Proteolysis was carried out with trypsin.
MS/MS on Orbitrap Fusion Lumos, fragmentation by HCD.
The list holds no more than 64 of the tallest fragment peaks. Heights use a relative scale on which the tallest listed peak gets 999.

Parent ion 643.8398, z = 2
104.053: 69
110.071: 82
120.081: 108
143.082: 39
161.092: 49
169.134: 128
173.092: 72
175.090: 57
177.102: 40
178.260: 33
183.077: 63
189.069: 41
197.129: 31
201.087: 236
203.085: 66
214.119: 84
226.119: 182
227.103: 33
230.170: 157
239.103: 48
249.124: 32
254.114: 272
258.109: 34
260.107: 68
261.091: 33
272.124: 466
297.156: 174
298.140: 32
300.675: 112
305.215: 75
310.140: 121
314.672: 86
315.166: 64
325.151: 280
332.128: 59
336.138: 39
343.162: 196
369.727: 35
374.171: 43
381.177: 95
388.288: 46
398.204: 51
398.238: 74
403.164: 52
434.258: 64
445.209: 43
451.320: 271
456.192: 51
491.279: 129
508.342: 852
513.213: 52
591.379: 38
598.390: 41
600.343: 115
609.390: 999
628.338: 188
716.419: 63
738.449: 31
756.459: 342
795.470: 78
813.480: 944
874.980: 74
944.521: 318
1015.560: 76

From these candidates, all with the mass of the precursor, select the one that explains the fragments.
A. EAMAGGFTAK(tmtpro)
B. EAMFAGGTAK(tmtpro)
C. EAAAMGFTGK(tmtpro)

Answer C: EAAAMGFTGK(tmtpro).

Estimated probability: 99%
What each peak is: y3 at 609.390 | y5 at 813.480 | y2 at 508.342 | b3 at 272.124 | y4 at 756.459 | y6 at 944.521 | b4-H2O at 325.151 | b3-H2O at 254.114 | y1 at 451.320 | b2 at 201.087 | b4 at 343.162 | imm F at 120.081 | int(AAA) at 214.119 | y5-H2O at 795.470 | y7 at 1015.560 | tag ion at 305.215 | y5-H2O 2+ at 398.238 | a2 at 173.092 | imm M at 104.053 | int(AMG) at 260.107 | int(AM) at 203.085 | a4 at 315.166 | b2-H2O at 183.077 | int(AM-CO) at 175.090 | b6-H2O at 513.213 | b5-H2O at 456.192 | int(MG) at 189.069 | int(AA) at 143.082 | int(MGF) at 336.138 | y3-H2O at 591.379 | int(FT) at 249.124 | y4-H2O at 738.449